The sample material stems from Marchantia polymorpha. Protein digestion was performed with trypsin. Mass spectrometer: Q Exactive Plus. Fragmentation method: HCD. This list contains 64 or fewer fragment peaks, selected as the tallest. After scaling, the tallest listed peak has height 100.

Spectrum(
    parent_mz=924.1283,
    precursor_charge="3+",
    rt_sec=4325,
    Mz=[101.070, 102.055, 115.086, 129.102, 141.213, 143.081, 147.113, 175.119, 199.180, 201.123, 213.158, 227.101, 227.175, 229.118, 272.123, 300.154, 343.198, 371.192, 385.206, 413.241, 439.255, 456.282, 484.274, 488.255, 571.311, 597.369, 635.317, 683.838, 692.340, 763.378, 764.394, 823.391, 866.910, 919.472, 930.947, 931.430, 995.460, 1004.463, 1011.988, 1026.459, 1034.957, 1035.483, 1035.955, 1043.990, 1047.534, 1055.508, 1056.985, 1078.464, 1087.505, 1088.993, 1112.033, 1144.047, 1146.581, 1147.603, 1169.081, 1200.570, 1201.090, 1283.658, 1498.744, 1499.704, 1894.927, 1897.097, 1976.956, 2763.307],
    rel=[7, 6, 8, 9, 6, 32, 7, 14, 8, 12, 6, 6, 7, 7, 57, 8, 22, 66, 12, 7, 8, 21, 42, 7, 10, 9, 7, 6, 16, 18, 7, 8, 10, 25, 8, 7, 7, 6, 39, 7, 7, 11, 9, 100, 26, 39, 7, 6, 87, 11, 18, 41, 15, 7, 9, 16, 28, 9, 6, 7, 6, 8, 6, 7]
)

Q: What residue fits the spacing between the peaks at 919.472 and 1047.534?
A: Delta = 128.062; match: glutamine (Q) (residue mass 128.059).

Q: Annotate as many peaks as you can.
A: 101.070 [imm. Q] | 102.055 [imm. E] | 115.086 [a2] | 143.081 [b2] | 175.119 [y1] | 199.180 [int IL-CO] | 201.123 [int LS] | 213.158 [int VI] | 227.101 [int PE] | 227.175 [int IL] | 229.118 [int EV] | 272.123 [b3] | 300.154 [int AEV] | 343.198 [a4] | 371.192 [b4] | 413.241 [int AEVI] | 456.282 [a5] | 484.274 [b5] | 488.255 [y4] | 597.369 [b6] | 635.317 [y5] | 692.340 [y6] | 763.378 [y7] | 823.391 [y15^2] | 866.910 [y16^2] | 919.472 [y9] | 930.947 [y17^2] | 995.460 [y18^2] | 1011.988 [y19-CH4SO^2] | 1035.483 [y19-NH3^2] | 1043.990 [y19^2] | 1047.534 [y10] | 1055.508 [y20-CH4SO^2] | 1087.505 [y20^2] | 1144.047 [y21^2] | 1146.581 [y11] | 1200.570 [y22^2] | 1283.658 [y12] | 1498.744 [y14]

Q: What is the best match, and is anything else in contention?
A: AAEVILSPEQSM[+15.9949]SQHVQGVAGFQNAR (prob. 99%)

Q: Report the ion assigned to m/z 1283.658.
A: m/z 1283.658: y12, the last 12 residues (HVQGVAGFQNAR), charge 1+.

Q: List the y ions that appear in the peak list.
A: y1, y4, y5, y6, y7, y9, y10, y11, y12, y14, y15, y16, y17, y18, y19, y20, y21 and y22.

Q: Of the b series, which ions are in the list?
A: b2, b3, b4, b5 and b6.